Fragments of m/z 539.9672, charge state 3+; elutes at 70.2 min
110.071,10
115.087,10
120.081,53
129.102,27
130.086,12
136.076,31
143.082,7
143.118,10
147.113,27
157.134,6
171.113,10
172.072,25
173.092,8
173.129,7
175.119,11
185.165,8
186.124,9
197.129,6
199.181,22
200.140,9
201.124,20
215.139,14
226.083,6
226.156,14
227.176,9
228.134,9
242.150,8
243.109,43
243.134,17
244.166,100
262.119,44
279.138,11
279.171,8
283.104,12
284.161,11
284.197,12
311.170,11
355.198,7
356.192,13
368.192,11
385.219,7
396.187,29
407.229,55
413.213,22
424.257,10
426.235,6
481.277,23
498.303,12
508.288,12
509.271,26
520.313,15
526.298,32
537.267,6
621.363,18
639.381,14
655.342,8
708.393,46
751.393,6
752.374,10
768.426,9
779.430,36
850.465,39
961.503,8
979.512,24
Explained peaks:
| m/z | ion |
|---|---|
| 147.113 | y1 +K |
| 244.166 | y2 +P |
| 407.229 | y3 +Y |
| 520.313 | y4 +I |
| 621.363 | y5 +T |
| 708.393 | y6 +S |
| 779.430 | y7 +A |
| 850.465 | y8 +A |
| 979.512 | y9 +E |
| 172.072 | b2 +NG |
| 243.109 | b3 +A |
| 356.192 | b4 +I |
| 413.213 | b5 +G |
| 526.298 | b6 +L |
| 639.381 | b7 +I |
| 768.426 | b8 +E |
| 129.102 | y1-H2O |
| 130.086 | y1-NH3 |
| 226.156 | y2-H2O |
| 961.503 | y9-H2O |
| 226.083 | b3-NH3 |
| 396.187 | b5-NH3 |
| 508.288 | b6-H2O |
| 509.271 | b6-NH3 |
| 751.393 | b8-NH3 |
| 385.219 | a5 |
| 498.303 | a6 |
| 115.087 | internal-AA-CO |
| 143.082 | internal-AA |
| 143.118 | internal-IG-CO |
| 171.113 | internal-IG |
| 197.129 | internal-TI-H2O |
| 199.181 | internal-LI-CO |
| 215.139 | internal-TI |
| 227.176 | internal-LI |
| 242.150 | internal-GAI |
| 243.134 | internal-IE |
| 284.197 | internal-IGL |
| 136.076 | imm Y |
Peptide call: NGAIGLIEAASTIYPK
Conf.: very strong, 99%
Next best: none close
Bonds covered: 14 of 15
From protein: Gfo/Idh/MocA family oxidoreductase (GQ588_13370, A0A857DLT1)
Measured neutral mass: 1616.880 Da

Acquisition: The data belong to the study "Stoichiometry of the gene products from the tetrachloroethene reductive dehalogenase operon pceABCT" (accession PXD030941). Sample organism: Dehalobacter restrictus. Peptides were produced with trypsin as the protease. The mass spectrometer used was Orbitrap Exploris 480, with HCD as the fragmentation method.